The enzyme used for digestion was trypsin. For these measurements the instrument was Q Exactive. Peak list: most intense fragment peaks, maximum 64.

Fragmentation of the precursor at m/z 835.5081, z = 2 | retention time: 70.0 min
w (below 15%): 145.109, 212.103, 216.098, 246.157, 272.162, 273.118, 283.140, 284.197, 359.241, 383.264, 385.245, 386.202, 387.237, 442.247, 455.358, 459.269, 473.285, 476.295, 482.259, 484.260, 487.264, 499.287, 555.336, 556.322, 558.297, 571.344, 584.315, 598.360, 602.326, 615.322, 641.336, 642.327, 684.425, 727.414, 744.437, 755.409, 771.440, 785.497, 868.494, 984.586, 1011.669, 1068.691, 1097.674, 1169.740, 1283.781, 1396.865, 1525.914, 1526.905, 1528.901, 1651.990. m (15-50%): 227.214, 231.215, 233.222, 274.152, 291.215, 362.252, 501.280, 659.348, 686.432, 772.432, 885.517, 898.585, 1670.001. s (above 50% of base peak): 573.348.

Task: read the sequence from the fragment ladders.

Precursor m/z 835.5081 at 2+ works out to 1669.002 Da neutral mass.

The y ions, taken from the C-terminus, build up from water plus a proton (19.018):
y1 291.215: +272.197 = K(+144.10)
y2 362.252: +71.037 = A
y3 476.295: +114.043 = N
y4 573.348: +97.053 = P
y5 686.432: +113.084 = L/I
y6 785.497: +99.065 = V
y7 898.585: +113.088 = L/I
y8 1011.669: +113.084 = L/I
y9 1068.691: +57.022 = G
y10 1169.740: +101.049 = T
y11 1283.781: +114.041 = N
y12 1396.865: +113.084 = L/I
From the last y ion up to MH+: 273.14 = E with the terminal +144.10

Here is the b series, read from the N-terminus and starting from a proton (1.007):
b1 274.152: +273.145 = E with the terminal +144.10
b2 387.237: +113.085 = L/I
b3 501.280: +114.043 = N
b4 602.326: +101.046 = T
b5 659.348: +57.022 = G
b6 772.432: +113.084 = L/I
b7 885.517: +113.085 = L/I
b8 984.586: +99.069 = V
b9 1097.674: +113.088 = L/I

Calculated mass 1669.002 Da; matched peptide (itraq4)-EINTGILVLPNAK(itraq4). Caveat: nothing in these steps tells L from I.

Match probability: 99%
Fragment ions:
  145.109 cleaved tag
  212.103 internal-PN
  216.098 internal-NT
  246.157 a1+
  272.162 internal-TGI
  273.118 internal-NTG
  274.152 b1+
  283.140 internal-PNA
  284.197 internal-GIL
  291.215 y1+
  359.241 a2+
  362.252 y2+
  383.264 internal-GILV
  385.245 internal-TGIL
  386.202 internal-INTG
  387.237 b2+
  459.269 y3-NH3+
  473.285 a3+
  476.295 y3+
  501.280 b3+
  555.336 y4-H2O+
  556.322 y4-NH3+
  573.348 y4+
  584.315 b4-H2O+
  602.326 b4+
  641.336 b5-H2O+
  642.327 b5-NH3+
  659.348 b5+
  686.432 y5+
  744.437 a6+
  755.409 b6-NH3+
  772.432 b6+
  785.497 y6+
  868.494 b7-NH3+
  885.517 b7+
  898.585 y7+
  984.586 b8+
  1011.669 y8+
  1068.691 y9+
  1097.674 b9+
  1169.740 y10+
  1283.781 y11+
  1396.865 y12+
  1670.001 prec+